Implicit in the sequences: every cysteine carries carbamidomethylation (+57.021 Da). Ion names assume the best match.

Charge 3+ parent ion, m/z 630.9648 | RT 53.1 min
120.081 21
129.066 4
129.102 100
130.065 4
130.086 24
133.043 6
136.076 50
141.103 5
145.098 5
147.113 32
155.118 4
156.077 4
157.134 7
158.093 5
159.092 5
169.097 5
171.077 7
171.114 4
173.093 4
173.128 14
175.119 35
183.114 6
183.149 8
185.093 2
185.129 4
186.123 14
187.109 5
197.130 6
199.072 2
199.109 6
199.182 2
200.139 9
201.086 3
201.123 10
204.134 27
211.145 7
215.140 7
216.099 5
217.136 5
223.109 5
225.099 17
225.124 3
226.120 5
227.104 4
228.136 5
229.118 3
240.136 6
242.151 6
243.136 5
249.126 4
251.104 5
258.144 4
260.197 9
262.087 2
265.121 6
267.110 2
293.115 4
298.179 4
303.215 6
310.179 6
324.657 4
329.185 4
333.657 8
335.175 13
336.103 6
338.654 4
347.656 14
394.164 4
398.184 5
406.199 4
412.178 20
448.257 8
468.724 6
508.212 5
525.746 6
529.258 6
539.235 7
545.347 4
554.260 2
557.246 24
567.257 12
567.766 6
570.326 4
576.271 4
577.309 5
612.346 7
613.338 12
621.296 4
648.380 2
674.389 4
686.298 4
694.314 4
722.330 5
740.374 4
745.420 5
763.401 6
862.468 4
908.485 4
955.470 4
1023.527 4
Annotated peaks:
mz,ion
147.113,y1
204.134,y2
335.175,y3
448.257,y4
577.309,y5
740.374,y6
955.470,y8
225.099,b2
557.246,b5
694.314,b6
347.656,b6²⁺
412.178,b7²⁺
468.724,b8²⁺
525.746,b9²⁺
576.271,b10²⁺
722.330,b12²⁺
129.102,y1-H2O
130.086,y1-NH3
186.123,y2-H2O
187.109,y2-NH3
539.235,b5-H2O
338.654,b6-H2O²⁺
567.257,b10-H2O²⁺
567.766,b10-NH3²⁺
529.258,a5
329.185,int(LNT)
394.164,int(TYE)
406.199,int(YEL)
120.081,F immonium
136.076,Y immonium
Call: HSAFNHELNTYELMGK (very high, 99%)
Modified residues: none | Precursor error: -0.2 ppm | Share of listed intensity explained: 54% | Backbone bonds with an ion: 12 of 15 | Protein match: Methyl-accepting chemotaxis protein (TDE_0072, Q73RL6) | Position in protein: 65-80 | Species: Treponema denticola | Order not shown by the fragments: H1-S2, A3-N5

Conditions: Sampled organism(s): Treponema denticola ATCC 35405. Experimental condition: strain: ATCC 35405. Digestion protease: trypsin. Data acquired on Q Exactive.